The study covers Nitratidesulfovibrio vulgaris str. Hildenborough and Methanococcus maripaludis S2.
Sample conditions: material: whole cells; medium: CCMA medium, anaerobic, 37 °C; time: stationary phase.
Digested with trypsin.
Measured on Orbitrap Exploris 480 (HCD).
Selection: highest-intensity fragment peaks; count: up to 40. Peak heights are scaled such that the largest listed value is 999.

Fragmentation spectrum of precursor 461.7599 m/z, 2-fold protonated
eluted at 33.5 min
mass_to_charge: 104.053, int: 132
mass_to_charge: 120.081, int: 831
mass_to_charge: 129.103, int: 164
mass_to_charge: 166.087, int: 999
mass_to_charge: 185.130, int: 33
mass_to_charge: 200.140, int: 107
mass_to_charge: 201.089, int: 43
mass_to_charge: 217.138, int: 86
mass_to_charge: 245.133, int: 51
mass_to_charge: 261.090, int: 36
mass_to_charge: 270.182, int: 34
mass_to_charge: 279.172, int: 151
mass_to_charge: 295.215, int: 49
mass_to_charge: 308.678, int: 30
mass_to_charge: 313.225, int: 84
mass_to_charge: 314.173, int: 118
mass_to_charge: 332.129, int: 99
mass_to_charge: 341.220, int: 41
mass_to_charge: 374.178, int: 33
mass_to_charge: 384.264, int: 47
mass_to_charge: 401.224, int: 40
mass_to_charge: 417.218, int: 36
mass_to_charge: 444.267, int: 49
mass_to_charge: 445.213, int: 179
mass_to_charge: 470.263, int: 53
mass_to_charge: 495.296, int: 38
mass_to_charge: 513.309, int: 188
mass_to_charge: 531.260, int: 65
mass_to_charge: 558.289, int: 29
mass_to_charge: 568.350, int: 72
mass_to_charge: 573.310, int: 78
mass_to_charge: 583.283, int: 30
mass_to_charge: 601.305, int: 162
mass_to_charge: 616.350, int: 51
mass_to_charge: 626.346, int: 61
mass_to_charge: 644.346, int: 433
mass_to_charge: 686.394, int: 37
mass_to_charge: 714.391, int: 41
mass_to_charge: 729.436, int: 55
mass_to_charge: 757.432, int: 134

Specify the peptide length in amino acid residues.
Residue count: 8.

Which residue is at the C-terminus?
F, phenylalanine.

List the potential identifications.
AKIAEMLF (prob. 99%)

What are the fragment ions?
104.053 M immonium, 120.081 F immonium, 166.087 y1, 185.130 internal-IA, 200.140 b2, 201.089 internal-AE, 217.138 internal-ML-CO, 245.133 internal-ML, 261.090 internal-EM, 279.172 y2, 295.215 b3-H2O, 313.225 b3, 314.173 internal-IAE, 332.129 internal-AEM, 374.178 internal-EML, 384.264 b4, 445.213 internal-IAEM, 495.296 b5-H2O, 513.309 b5, 616.350 a6, 644.346 b6, 729.436 a7, 757.432 b7

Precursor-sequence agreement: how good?
m/z (calc) = 461.7570; error = +6.4 ppm.

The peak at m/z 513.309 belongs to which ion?
The peak at m/z 513.309 belongs to b5, i.e. the first 5 residues (AKIAE), charge 1+.

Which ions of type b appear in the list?
b2, b3, b4, b5, b6 and b7.